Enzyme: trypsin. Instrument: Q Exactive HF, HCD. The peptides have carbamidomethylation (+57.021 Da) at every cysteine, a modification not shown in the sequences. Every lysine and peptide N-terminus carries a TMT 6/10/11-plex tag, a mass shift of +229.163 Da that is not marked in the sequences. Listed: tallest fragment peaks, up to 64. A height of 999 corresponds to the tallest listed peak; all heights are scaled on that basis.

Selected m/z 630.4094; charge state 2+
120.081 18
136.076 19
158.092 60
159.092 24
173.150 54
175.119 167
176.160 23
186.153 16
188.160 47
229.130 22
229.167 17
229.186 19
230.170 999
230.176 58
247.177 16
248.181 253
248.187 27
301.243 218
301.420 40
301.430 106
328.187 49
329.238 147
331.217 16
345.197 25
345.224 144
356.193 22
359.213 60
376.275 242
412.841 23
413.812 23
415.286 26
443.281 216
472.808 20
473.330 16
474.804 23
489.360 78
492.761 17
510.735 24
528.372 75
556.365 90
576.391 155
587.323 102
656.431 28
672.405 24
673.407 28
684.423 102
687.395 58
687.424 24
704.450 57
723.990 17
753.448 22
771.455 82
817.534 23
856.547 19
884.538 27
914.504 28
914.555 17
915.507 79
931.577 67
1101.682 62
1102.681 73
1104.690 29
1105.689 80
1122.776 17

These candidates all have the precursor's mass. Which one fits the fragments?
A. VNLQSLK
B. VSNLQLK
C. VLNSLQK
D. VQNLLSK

The answer is A, VNLQSLK.

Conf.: firm
Explained peaks: cleaved tag = 230.170 | a1 = 301.243 | b1 = 329.238 | internal-NLQ = 356.193 | y1 = 376.275 | a2 = 415.286 | b2 = 443.281 | y2 = 489.360 | a3 = 528.372 | b3 = 556.365 | y3 = 576.391 | a4 = 656.431 | b4 = 684.423 | y4-NH3 = 687.424 | y4 = 704.450 | b5-H2O = 753.448 | b5 = 771.455 | y5 = 817.534 | a6 = 856.547 | b6 = 884.538 | y6-NH3 = 914.555 | y6 = 931.577
Probably co-isolated: EIDVIDVAR, charge 2, m/z 629.87; its peaks: y1 = 175.119 | y3 = 345.224 | b3 = 587.323 | y6 = 672.405 | b6 = 914.504